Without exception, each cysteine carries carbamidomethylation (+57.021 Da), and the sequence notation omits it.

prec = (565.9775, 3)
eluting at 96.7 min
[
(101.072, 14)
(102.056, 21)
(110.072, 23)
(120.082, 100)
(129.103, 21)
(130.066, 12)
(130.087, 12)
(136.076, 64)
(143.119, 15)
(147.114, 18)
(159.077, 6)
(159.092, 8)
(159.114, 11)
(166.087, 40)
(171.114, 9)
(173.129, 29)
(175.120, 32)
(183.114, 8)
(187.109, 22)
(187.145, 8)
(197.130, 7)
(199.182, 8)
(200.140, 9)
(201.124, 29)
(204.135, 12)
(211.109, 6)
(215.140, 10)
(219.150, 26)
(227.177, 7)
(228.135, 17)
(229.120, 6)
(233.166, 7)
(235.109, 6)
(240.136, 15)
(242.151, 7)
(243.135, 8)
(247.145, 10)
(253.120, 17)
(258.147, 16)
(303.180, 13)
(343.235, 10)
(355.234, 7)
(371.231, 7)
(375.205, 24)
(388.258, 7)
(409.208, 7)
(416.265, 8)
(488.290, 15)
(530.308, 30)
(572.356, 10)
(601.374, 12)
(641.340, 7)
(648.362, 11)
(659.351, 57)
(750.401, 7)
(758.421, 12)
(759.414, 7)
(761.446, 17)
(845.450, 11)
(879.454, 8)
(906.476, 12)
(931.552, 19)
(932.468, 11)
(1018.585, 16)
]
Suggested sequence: FVQLLYSSVENIQR
P(correct): 99%
Also possible: n/a
Mods: none; Elemental formula: C77H122N20O23; Theoretical neutral mass: 1694.8992 Da; Precursor mass error: +6.8 ppm; Explained intensity: 56%; Bond coverage: 11 of 13; Species: Homo sapiens; Neutral mass: 1694.911 Da; Order not fixed by the main ion series: F1-V2, Y6-S7
Peak identities: Imm-F = 120.082; Imm-Y = 136.076; y5 = 659.351; y1 = 175.120; y4 = 530.308; int. VE-28 = 201.124; a2 = 219.150; b3 = 375.205; int. SV = 187.109; Imm-E = 102.056; int. VQ = 228.135; b4 = 488.290; Imm-Q = 101.072; y2 = 303.180; y6 = 758.421; b5 = 601.374; int. SV-28 = 159.114; y7 = 845.450; b2 = 247.145; int. VQ-28 = 200.140; int. LL-28 = 199.182; y3 = 416.265; int. QLL = 355.234; int. QL = 242.151; y5-18 = 641.340; int. LL = 227.177; int. VE-18 = 211.109; int. VE = 229.120

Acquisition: Sampled organism(s): Homo sapiens. The sample: material: saliva; clinical group: healthy; fraction: 2. Fragmentation: HCD.